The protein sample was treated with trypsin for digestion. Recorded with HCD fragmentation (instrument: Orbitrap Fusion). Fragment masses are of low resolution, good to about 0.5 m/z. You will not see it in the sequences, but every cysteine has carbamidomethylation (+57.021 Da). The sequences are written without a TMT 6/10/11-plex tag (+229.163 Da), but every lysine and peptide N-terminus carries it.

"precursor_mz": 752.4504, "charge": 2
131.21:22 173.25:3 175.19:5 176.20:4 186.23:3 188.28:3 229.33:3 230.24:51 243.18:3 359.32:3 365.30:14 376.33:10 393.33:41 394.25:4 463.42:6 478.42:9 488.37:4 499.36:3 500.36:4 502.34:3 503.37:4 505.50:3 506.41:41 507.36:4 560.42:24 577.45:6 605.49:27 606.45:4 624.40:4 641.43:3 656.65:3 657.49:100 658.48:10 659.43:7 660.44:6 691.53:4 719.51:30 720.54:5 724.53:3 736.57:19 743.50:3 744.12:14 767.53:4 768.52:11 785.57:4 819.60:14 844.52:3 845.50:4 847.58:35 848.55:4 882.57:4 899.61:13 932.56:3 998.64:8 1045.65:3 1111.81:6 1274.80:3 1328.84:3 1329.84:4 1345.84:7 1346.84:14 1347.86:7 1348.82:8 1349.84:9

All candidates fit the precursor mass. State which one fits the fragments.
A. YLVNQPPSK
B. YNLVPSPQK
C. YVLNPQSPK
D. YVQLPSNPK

Best fit: A
The b and y ions that match come to 14 for A, 7 for B, 9 for C and 4 for D.

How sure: very strong, 99%
Assigned peaks: 359.32 is y1-NH3, 365.30 is a1, 376.33 is y1, 393.33 is b1, 394.25 is b1 13C, 463.42 is y2, 478.42 is a2, 488.37 is b2-H2O, 506.41 is b2, 507.36 is b2 13C, 560.42 is y3, 577.45 is a3, 605.49 is b3, 606.45 is b3 13C, 657.49 is y4, 658.48 is y4 13C, 691.53 is a4, 719.51 is b4, 720.54 is b4 13C, 743.50 is precursor-H2O++, 767.53 is y5-H2O, 768.52 is y5-NH3, 785.57 is y5, 819.60 is a5, 847.58 is b5, 848.55 is b5 13C, 882.57 is y6-NH3, 899.61 is y6, 998.64 is y7